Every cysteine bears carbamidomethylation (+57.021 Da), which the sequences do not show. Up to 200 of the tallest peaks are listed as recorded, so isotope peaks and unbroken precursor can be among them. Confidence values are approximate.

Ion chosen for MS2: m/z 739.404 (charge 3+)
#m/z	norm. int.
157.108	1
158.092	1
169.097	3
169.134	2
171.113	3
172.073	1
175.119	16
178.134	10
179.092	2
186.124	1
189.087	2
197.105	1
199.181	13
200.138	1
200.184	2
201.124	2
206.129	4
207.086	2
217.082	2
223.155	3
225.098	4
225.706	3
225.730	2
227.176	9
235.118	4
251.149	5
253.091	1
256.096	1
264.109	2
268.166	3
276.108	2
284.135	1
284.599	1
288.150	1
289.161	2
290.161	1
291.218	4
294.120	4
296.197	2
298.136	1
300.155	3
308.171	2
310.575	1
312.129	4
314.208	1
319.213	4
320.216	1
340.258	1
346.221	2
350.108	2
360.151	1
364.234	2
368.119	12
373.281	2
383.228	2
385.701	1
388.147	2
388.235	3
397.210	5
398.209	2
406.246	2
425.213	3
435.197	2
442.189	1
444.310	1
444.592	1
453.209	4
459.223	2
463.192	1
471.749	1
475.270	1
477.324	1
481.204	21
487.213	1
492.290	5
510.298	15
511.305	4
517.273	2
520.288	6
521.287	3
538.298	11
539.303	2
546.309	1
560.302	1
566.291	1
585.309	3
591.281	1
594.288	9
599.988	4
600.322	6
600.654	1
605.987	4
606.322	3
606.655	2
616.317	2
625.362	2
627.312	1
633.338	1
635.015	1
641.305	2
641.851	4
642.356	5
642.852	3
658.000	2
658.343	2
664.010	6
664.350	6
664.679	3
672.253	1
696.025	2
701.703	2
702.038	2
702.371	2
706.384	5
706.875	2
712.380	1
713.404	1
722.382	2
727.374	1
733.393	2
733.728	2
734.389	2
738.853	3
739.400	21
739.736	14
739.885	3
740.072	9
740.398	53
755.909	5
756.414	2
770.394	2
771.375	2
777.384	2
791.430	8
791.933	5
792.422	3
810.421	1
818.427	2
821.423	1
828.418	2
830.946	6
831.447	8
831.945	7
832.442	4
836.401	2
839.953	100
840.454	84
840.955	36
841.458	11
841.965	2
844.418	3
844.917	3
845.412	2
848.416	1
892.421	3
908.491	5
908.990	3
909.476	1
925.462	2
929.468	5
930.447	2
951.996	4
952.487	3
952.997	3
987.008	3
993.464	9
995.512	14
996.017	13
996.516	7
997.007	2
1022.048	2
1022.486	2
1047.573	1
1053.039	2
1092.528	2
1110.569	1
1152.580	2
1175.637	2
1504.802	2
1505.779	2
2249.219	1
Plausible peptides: {"LLSSHPAVEIGAVTAHSSAGRR": "high"}
Modified residues: none; Explained intensity: 62%; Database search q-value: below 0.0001; Order not fixed by the main ion series: V8-E9, G11-A12, T14-A15, S18-A19, G20-R21
What each peak is: 157.108 (y1-18), 158.092 (y1-17), 169.097 (int. PA), 171.113 (int. AV), 175.119 (y1), 197.105 (int. SH-28), 199.181 (a2), 200.184 (a2 M+1), 201.124 (int. LS), 207.086 (int. SH-18), 225.098 (int. SH), 227.176 (b2), 235.118 (int. HP), 268.166 (int. PAV), 294.120 (int. SSH-18), 296.197 (b3-18), 300.155 (int. AVE), 308.171 (y6-18(2+)), 312.129 (int. SSH), 314.208 (b3), 383.228 (b4-18), 385.701 (y7(2+)), 388.235 (y3), 397.210 (int. PAVE), 398.209 (int. PAVE M+1), 425.213 (int. LSSH), 471.749 (y9(2+)), 520.288 (b5-18), 521.287 (b5-18 M+1), 538.298 (b5), 539.303 (b5 M+1), 546.309 (y5), 585.309 (y12(2+)), 616.317 (y6-17), 633.338 (y6), 641.851 (y13(2+)), 642.356 (y13(2+) M+1), 642.852 (y13(2+) M+2), 664.010 (y20(3+)), 664.350 (y20(3+) M+1), 664.679 (y20(3+) M+2), 701.703 (y21(3+)), 702.038 (y21(3+) M+1), 702.371 (y21(3+) M+2), 706.384 (b7), 733.393 (p-18(3+)), 733.728 (p-18(3+) M+1), 739.400 (p(3+)), 739.736 (p(3+) M+1), 740.072 (p(3+) M+2), 755.909 (y15(2+)), 756.414 (y15(2+) M+1), 770.394 (y7), 791.430 (y16(2+)), 791.933 (y16(2+) M+1), 792.422 (b16(2+)), 830.946 (y17-18(2+)), 831.447 (y17-17(2+)), 831.945 (y17-17(2+) M+1), 832.442 (y17-17(2+) M+2), 839.953 (y17(2+)), 840.454 (y17(2+) M+1), 840.955 (y17(2+) M+2), 841.458 (y17(2+) M+3), 908.491 (y18(2+)), 908.990 (y18(2+) M+1), 925.462 (y9-17), 951.996 (y19(2+)), 987.008 (y20-17(2+)), 995.512 (y20(2+)), 996.017 (y20(2+) M+1), 996.516 (y20(2+) M+2), 1047.573 (b10), 1152.580 (y12-17), 1175.637 (b12)

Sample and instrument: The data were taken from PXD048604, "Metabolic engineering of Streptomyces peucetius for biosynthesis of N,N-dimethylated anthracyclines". Sample species: Streptomyces peucetius subsp. caesius. The industrial Streptomyces peucetius strain G001 was engineered with aclarubicin and rhodomycin pathway genes and a dnrS deletion to produce N,N-dimethylated anthracyclines. Label-free quantitative proteomics of the engineered strain MAG304, grown in E1 medium and harvested after 2, 3 or 4 days, was used to check whether the P450 DoxA is abundant enough. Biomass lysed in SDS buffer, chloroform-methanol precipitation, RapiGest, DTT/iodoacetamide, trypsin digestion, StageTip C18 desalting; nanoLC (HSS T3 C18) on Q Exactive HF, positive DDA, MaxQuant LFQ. The proteins were cleaved with trypsin. Instrument: Q Exactive HF (fragmentation by HCD).